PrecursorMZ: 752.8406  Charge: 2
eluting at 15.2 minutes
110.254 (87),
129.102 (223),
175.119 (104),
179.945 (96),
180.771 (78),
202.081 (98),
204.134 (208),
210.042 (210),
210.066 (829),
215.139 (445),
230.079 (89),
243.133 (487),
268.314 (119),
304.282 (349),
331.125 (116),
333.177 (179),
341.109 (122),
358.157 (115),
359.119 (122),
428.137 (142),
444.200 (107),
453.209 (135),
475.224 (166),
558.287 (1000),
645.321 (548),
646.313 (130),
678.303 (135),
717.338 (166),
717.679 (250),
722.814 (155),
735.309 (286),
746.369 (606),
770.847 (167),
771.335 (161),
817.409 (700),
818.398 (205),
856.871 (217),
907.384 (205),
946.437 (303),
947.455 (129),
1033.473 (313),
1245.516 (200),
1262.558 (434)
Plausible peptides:
1. IEDNSEATSPQEGK | 0.99
Modified residues: none | Elemental formula: C60H97N17O28 | Calculated mass: 1503.6689 Da | Intensity explained: 58% | Backbone bonds with an ion: 10 of 13 | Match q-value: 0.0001 | From protein: Uncharacterized protein (TGGT1_205320, S7W309) | Organism: Toxoplasma gondii | Measured neutral mass: 1503.667 Da | Residues whose order the peaks leave open: I1-E2, P10-Q11, G13-K14
Fragment matches:
129.102: y1-H2O
202.081: internal NS
204.134: y2
215.139: a2
230.079: internal DN
243.133: b2
331.125: internal NSE
333.177: y3
341.109: internal EDN-H2O
358.157: b3
359.119: internal EDN
558.287: y5
645.321: y6
746.369: y7
817.409: y8
946.437: y9
1033.473: y10
1245.516: y12-NH3
1262.558: y12

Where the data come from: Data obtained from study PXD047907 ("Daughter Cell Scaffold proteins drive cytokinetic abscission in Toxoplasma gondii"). Sample species: Toxoplasma gondii GT1. The study characterises Daughter Cell Scaffold proteins (DCS1, DCS2, PP2A-B2/DCS3) needed for cytokinetic abscission in Toxoplasma gondii tachyzoites. HA-tagged auxin-degradable strains and the parental Tir1 strain were used in anti-HA co-immunoprecipitations, with input and bound fractions analysed by mass spectrometry to find interacting partners. Experimental condition: material: tachyzoites. The digest was prepared with trypsin. Data were collected on Q Exactive.